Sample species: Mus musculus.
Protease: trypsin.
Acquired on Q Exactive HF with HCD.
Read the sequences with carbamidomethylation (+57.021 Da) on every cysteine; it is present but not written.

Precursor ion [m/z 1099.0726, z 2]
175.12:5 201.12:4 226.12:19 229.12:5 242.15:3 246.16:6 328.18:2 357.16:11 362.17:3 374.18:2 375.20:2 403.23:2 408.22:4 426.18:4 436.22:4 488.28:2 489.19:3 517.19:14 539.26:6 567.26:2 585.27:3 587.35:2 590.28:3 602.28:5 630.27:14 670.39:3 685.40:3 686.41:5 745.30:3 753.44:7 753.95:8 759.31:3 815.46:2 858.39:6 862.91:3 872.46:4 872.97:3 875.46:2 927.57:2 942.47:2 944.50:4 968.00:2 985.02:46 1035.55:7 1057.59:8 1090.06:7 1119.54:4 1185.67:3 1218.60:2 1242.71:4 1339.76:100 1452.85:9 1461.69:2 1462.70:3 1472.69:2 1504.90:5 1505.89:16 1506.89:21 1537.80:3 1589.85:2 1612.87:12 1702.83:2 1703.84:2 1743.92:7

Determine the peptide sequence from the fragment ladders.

The neutral mass of the precursor (m/z 1099.0726, 2+) is 2196.131 Da.

Beginning at water plus a proton (19.018), read the y ions from the C-terminus:
y1 175.12: +156.10 = R
y2 246.16: +71.04 = A
y3 375.20: +129.04 = E
y4 488.28: +113.08 = L/I
y5 587.35: +99.07 = V
y6 686.41: +99.06 = V
y7 815.46: +129.05 = E
y8 944.50: +129.04 = E
y9 1057.59: +113.09 = L/I
y10 1185.67: +128.08 = K
y12 1339.76: +154.09 = a gap consistent with G + P
y13 1452.85: +113.09 = L/I
y14 1612.87: +160.02 = C(+57.02)
y15 1743.92: +131.05 = M
From the last y ion up to MH+: 453.22 = an unassigned stretch

b-ion ladder, read starting at the N-terminus, from a single proton (1.007):
b2 229.12: +228.11 = a gap consistent with D + L/I, or E + V, or M + P
b? 585.27: +356.15 = an unassigned stretch
b? 745.30: +160.03 = C(+57.02)
b? 858.39: +113.09 = L/I

Given the precursor mass, the b ion at 229.12 and the y ion at 1743.92 break bonds that are 225.11 apart: a gap consistent with P + Q

Reading, N- to C-terminus: [228.11][225.11]MCL[154.09]KLEEVVLEAR (unresolved stretches are given as masses). Mass does not tell L from I, so L stands for either.

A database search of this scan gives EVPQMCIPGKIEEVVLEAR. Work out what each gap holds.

228.11: EV, 228.111 by calculation
225.11: PQ, 225.111 by calculation
154.09: PG, 154.074 by calculation
Whole peptide: calculated 2196.128 Da, measured 2196.131.

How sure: 0.99
Peak identities: y1 (175.12) | a2 (201.12) | internal PQ (226.12) | b2 (229.12) | y2 (246.16) | internal EVV (328.18) | internal PQM (357.16) | y3 (375.20) | b4-H2O (436.22) | y4 (488.28) | internal PQMC (517.19) | b5-H2O (567.26) | b5 (585.27) | y5 (587.35) | internal PQMCI (630.27) | y12^2+ (670.39) | y6 (686.41) | b6 (745.30) | y7 (815.46) | b7 (858.39) | y15^2+ (872.46) | y8 (944.50) | b17-NH3^2+ (968.00) | y17^2+ (985.02) | y9 (1057.59) | p-H2O^2+ (1090.06) | y10 (1185.67) | y11 (1242.71) | y12 (1339.76) | y13 (1452.85) | y14 (1612.87) | y15 (1743.92)